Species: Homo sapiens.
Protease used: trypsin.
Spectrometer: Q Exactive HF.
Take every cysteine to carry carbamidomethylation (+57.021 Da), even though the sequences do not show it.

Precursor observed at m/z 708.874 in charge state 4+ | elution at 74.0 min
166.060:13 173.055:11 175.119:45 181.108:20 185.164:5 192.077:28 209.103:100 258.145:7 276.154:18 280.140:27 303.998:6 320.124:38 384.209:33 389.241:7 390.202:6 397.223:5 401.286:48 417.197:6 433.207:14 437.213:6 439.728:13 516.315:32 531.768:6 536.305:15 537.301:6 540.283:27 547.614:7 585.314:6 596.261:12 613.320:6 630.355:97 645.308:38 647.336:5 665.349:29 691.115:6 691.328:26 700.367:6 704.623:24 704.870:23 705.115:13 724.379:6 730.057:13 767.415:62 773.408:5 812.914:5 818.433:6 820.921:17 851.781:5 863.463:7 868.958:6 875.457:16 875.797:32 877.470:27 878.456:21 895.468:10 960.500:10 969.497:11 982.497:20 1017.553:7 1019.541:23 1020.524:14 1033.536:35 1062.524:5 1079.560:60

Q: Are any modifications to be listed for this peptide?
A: No.

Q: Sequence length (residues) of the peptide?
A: The peptide has 24 residues.

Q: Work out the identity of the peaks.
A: 175.119 is y1 | 401.286 is y3 | 516.315 is y4 | 630.355 is y5 | 767.415 is y6 | 384.209 is y6++ | 895.468 is y7 | 982.497 is y8 | 1079.560 is y9 | 540.283 is y9++ | 730.057 is y18+++ | 851.781 is y21+++ | 875.457 is y22+++ | 691.115 is y23++++ | 209.103 is b2 | 280.140 is b3 | 417.197 is b4 | 645.308 is b6 | 820.921 is b14++ | 547.614 is b14+++ | 877.470 is b15++ | 585.314 is b15+++ | 969.497 is b17++ | 1033.536 is b18++ | 613.320 is y5-NH3 | 878.456 is y7-NH3 | 439.728 is y7-NH3++ | 1062.524 is y9-NH3 | 531.768 is y9-NH3++ | 868.958 is b15-NH3++ | 960.500 is b17-H2O++ | 181.108 is a2 | 704.623 is p-NH3++++ | 397.223 is int. PWL | 437.213 is int. AHLD | 704.870 is p-NH3++++ isotope | 705.115 is p-NH3++++ 2nd isotope | 875.797 is y22+++ isotope

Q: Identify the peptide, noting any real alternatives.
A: AHAHLDTGRREPWLLPSQHNDIIR (0.99)